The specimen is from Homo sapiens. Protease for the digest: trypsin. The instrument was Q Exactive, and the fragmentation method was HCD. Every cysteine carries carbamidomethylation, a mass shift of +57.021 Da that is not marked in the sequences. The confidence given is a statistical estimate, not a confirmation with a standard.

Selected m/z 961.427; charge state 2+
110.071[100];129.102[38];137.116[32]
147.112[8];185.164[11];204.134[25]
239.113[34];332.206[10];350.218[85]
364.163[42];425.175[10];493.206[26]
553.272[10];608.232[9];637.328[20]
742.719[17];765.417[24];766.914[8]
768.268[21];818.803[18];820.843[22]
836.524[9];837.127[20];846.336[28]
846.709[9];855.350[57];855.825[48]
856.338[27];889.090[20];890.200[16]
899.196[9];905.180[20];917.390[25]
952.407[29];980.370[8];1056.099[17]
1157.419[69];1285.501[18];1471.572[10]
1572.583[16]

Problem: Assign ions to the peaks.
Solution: imm. H (110.071) | y1-H2O (129.102) | y1 (147.112) | a2 (185.164) | y2 (204.134) | HT internal (239.113) | b3-H2O (332.206) | b3 (350.218) | y3 (364.163) | HTGE internal (425.175) | y4 (493.206) | y5 (608.232) | b6 (637.328) | b7 (765.417) | y6 (768.268) | y14-H2O²⁺ (846.336) | y14²⁺ (855.350) | parent-H2O²⁺ (952.407) | y9 (1157.419) | y10 (1285.501) | y12 (1471.572)

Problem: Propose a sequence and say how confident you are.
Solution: VIHTGEKPYECDECGK
Match confidence: 0.99
Not ruled out: none

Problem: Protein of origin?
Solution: Zinc finger protein 62 homolog (ZFP62, Q8NB50), residues 357 to 372.

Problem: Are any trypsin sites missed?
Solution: Count: 0.

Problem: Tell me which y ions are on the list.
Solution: y1, y2, y3, y4, y5, y6, y9, y10, y12 and y14.

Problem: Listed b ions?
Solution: b3, b6 and b7.